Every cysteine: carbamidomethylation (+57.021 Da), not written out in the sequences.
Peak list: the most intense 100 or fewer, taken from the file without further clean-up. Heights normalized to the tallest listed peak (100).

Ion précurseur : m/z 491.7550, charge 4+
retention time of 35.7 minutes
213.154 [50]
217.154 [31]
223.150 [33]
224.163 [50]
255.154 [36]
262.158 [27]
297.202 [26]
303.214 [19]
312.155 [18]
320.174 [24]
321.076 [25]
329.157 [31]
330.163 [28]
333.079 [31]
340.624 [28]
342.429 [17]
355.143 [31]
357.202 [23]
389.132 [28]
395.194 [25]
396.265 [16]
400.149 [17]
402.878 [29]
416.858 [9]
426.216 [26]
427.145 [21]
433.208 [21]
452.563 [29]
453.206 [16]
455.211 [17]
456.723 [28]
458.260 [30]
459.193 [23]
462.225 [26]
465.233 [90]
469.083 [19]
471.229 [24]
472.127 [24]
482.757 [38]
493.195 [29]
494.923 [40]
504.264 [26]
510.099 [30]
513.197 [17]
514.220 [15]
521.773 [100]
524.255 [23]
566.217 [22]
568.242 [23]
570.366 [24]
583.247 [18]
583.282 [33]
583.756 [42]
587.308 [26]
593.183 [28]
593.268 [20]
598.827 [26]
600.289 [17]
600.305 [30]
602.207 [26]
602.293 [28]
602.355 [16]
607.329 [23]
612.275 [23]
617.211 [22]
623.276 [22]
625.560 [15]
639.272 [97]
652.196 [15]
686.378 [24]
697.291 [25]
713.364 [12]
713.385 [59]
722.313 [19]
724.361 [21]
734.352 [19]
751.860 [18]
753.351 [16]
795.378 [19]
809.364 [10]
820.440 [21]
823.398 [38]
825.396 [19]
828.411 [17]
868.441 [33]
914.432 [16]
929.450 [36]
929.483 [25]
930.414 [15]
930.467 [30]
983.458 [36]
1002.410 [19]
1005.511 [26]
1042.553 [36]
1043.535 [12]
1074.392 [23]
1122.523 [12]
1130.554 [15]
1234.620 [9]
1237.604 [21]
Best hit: HISDADIAVLTDLCHKR - near certain
Molecular formula: C83H138N26O27S
Calculated mass: 1962.9945 Da
Precursor error: -1.9 ppm
Bond coverage: 10 of 16
Protein match: Pyridoxine 5'-phosphate synthase (pdxJ, B8H623)
Position in protein: 51-67
Stretches of unproven order: H1-D4, I7-A8, C14-H15, K16-R17
Assigned peaks: 303.214 y2; 312.155 internal LTD-H2O; 320.174 b3-H2O; 330.163 internal LTD; 357.202 y5++; 389.132 internal SDAD; 453.206 b4; 456.723 y7-NH3++; 465.233 y7++; 521.773 y8++; 524.255 b5; 583.282 y4-NH3; 600.305 y4; 639.272 b6; 713.385 y5; 734.352 b7-H2O; 823.398 b8; 828.411 y6; 929.450 y7; 1042.553 y8

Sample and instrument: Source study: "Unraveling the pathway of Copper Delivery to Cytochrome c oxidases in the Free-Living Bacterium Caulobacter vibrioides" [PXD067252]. Sample from Caulobacter vibrioides NA1000. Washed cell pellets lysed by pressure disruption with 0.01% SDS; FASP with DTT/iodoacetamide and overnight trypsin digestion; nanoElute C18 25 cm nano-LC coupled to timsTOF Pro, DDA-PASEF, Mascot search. Recorded for this sample: strain: NA1000; material: whole cells. Proteins were subjected to digestion with trypsin. What were the spectra measured on? timsTOF Pro.